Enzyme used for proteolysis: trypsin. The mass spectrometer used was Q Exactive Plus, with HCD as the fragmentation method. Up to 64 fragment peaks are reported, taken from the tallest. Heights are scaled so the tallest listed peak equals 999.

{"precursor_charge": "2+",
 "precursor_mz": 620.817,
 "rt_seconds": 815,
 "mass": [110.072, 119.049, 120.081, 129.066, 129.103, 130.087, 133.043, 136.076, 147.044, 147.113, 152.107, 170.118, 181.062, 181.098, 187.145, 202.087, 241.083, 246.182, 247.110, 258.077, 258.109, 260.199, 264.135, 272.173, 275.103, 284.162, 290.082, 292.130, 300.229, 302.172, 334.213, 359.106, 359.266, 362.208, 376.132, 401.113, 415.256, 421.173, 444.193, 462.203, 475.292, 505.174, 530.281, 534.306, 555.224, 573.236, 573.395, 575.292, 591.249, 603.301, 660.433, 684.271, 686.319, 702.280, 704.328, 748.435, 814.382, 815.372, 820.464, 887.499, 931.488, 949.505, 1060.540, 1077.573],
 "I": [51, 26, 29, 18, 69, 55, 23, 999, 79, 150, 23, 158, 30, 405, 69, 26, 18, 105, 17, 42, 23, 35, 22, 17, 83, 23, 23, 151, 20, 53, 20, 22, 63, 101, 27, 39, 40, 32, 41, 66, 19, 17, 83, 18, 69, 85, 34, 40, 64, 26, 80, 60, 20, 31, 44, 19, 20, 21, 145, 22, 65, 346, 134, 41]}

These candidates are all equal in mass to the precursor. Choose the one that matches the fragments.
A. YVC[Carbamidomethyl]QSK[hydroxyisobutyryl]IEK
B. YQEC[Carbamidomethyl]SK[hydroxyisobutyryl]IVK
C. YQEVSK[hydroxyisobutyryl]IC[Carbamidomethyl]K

B = YQEC[Carbamidomethyl]SK[hydroxyisobutyryl]IVK.

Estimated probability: 90%
Marked peaks:
136.076 imm(Y)
949.505 y7
292.130 b2
147.113 y1
820.464 y6
1060.540 y8-NH3
246.182 y2
530.281 y8-H2O 2+
275.103 b2-NH3
660.433 y5
129.103 y1-H2O
462.203 int(C[Carbamidomethyl]SK[hydroxyisobutyryl])
931.488 y7-H2O
591.249 int(EC[Carbamidomethyl]SK[hydroxyisobutyryl])
359.266 y3
130.087 y1-NH3
302.172 int(SK[hydroxyisobutyryl])
1077.573 y8
444.193 int(C[Carbamidomethyl]SK[hydroxyisobutyryl]-H2O)
415.256 int(SK[hydroxyisobutyryl]I)
573.395 y4
421.173 b3
284.162 int(SK[hydroxyisobutyryl]-H2O)
290.082 int(EC[Carbamidomethyl])
258.109 int(QE)
133.043 imm(C(cam))
264.135 a2
505.174 int(QEC[Carbamidomethyl]S)